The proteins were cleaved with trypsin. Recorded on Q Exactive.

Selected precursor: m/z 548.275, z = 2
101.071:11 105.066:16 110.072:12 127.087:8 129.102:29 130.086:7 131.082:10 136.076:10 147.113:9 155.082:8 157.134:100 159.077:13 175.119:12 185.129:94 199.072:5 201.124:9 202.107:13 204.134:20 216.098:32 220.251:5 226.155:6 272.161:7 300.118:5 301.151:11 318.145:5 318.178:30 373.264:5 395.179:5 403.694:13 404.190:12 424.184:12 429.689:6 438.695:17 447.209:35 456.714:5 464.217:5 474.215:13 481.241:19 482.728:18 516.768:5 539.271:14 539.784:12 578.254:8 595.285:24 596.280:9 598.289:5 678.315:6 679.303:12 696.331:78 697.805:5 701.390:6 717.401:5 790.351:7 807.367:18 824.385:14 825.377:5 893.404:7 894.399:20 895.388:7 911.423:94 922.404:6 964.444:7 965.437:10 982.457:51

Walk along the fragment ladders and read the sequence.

Precursor m/z = 548.275, charge = 2+, neutral mass = 1094.535 Da.

y ladder, read from the C-terminal end, beginning with water plus a proton (19.018):
y1 147.113: +128.095 = K
y2 204.134: +57.021 = G
y3 318.178: +114.044 = N
y4 481.241: +163.063 = Y
y5 595.285: +114.044 = N
y6 696.331: +101.046 = T
y7 824.385: +128.054 = Q
y8 911.423: +87.038 = S
y9 982.457: +71.034 = A
Whole peptide (MH+) minus the last y ion: 113.09 = L/I

Series: b; read from: N-terminus; start: a proton (1.007):
b2 185.129: +184.122 = a gap that may be A + L/I (this step gives no order)
b3 272.161: +87.032 = S

The peptide comes out as IASQTNYNGK, calculated mass 1094.536 Da. These steps cannot tell L from I.

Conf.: 99%
Ion assignments:
101.071	imm(Q)
129.102	y1-18
130.086	y1-17
131.082	int AS-28
136.076	imm(Y)
147.113	y1
157.134	a2
159.077	int AS
185.129	b2
204.134	y2
216.098	int SQ
272.161	b3
301.151	y3-17
318.178	y3
403.694	y7-18^2+
404.190	y7-17^2+
447.209	y8-18^2+
464.217	y4-17
481.241	y4
482.728	y9-18^2+
539.271	prec-18^2+
578.254	y5-17
595.285	y5
598.289	b6-17
678.315	y6-18
679.303	y6-17
696.331	y6
807.367	y7-17
824.385	y7
893.404	y8-18
894.399	y8-17
911.423	y8
964.444	y9-18
965.437	y9-17
982.457	y9